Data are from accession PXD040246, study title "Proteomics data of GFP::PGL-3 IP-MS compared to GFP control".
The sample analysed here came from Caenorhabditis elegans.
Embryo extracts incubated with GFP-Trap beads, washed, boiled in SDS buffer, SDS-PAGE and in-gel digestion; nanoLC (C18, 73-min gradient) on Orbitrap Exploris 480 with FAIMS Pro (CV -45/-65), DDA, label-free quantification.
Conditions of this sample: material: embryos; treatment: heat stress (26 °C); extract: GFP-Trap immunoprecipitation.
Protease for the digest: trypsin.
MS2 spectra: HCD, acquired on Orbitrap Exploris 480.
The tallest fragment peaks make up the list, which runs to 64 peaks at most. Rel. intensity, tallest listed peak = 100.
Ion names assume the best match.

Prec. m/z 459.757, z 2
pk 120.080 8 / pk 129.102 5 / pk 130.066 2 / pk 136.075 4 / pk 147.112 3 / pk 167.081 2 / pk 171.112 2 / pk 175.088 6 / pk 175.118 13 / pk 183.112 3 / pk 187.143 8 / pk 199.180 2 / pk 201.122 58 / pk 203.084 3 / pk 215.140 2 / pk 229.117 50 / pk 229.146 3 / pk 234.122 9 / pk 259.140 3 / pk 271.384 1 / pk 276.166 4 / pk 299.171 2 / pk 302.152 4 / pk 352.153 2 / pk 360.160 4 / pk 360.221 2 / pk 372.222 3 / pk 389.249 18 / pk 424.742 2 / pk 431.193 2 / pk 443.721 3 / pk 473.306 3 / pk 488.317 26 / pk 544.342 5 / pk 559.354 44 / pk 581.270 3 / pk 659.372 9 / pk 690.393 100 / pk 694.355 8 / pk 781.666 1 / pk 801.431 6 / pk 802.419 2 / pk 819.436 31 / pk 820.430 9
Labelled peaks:
internal AV 171.112
internal MA-CO 175.088
y1 175.118
internal LT-CO 187.143
a2 201.122
internal MA 203.084
internal LT 215.140
b2 229.117
y2-NH3 259.140
y2 276.166
internal MAV 302.152
b3 360.160
y3-NH3 372.222
y3 389.249
b4 431.193
y4 488.317
y5 559.354
y6 690.393
y7-H2O 801.431
y7 819.436
Best match: VEMAVLTR [0.99]
Modified residues: none
Elemental formula: C39H71N11O12S
Calculated mass: 917.5004 Da
Intensity explained: 81%
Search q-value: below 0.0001
Organism: Caenorhabditis elegans
Observed mass: 917.499 Da